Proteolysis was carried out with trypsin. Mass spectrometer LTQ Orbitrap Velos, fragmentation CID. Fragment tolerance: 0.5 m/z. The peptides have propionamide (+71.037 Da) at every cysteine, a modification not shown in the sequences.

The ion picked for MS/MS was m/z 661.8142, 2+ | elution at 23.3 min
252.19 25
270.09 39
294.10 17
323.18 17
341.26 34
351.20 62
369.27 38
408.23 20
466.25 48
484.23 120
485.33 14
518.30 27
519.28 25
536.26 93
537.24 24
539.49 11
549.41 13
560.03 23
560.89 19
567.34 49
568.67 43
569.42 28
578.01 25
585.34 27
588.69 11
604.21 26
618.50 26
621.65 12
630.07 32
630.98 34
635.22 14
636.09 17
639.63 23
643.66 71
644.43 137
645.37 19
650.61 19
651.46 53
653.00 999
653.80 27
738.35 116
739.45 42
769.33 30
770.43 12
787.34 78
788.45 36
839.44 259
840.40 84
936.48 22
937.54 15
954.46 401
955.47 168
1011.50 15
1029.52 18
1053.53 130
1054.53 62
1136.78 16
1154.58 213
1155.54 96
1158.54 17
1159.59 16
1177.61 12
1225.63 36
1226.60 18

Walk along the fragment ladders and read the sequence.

Precursor m/z = 661.8142, charge = 2+, neutral mass = 1321.614 Da.

The y series goes from the C-terminus, and its starting value is water plus a proton (19.018):
y ion 408.23: +389.21 = a stretch of undetermined residues
y ion 536.26: +128.03 = K/Q
y ion 651.46: +115.20 = D
y ion 738.35: +86.89 = S
y ion 839.44: +101.09 = T
y ion 954.46: +115.02 = D
y ion 1053.53: +99.07 = V
y ion 1154.58: +101.05 = T
y ion 1225.63: +71.05 = A
From the final y ion to the whole peptide (MH+): 96.99 = P

b ladder from the N-terminus, baseline proton = 1.007:
b ion 270.09: +269.08 = a gap that fits L/I + R (order open)
b ion 369.27: +99.18 = V
b ion 484.23: +114.96 = D
b ion 585.34: +101.11 = T
b ion 787.34: +202.00 = a gap that fits A + M, or D + S, or T + T (order open)
b ion 1029.52: +242.18 = a gap that fits E + L/I, or K/Q + N (order open)
Subtracting water and the last b ion from MH+: 275.09 = a gap that fits C(+71.04) + T, or F + K/Q, or K/Q + M(+15.99) (order open)

Across the two ladders, b 1029.52 to the complement of y 408.23: 114.12 = N

These singly charged ions give only part of the sequence: PATVDTSD(K/Q)N<gap 275.09>.

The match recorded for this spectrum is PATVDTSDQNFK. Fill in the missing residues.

The gap of 275.09 is FK, calculated 275.163.
Its calculated mass is 1321.615 Da, and the precursor gives 1321.614.

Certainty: 99%
Fragment ions: y3 (408.23), y4 (536.26), y5 (651.46), y6 (738.35), y7 (839.44), y8 (954.46), y9 (1053.53), y10 (1154.58), y10++ (578.01), y11 (1225.63), b3 (270.09), b4 (369.27), b5 (484.23), b6 (585.34), b8 (787.34), b10 (1029.52), y8-H2O (936.48), b3-H2O (252.19), b4-H2O (351.20), b5-H2O (466.25), b6-H2O (567.34), b8-H2O (769.33), b10-H2O (1011.50), b11-H2O (1158.54), a4 (341.26), a7 (644.43), p-H2O++ (653.00), b5 iso1 (485.33), y4 iso1 (537.24), y6 iso1 (739.45), b8-H2O iso1 (770.43), b8 iso1 (788.45), y7 iso1 (840.40), y8-H2O iso1 (937.54), y8 iso1 (955.47), y9 iso1 (1054.53), y10 iso1 (1155.54), y11 iso1 (1226.60)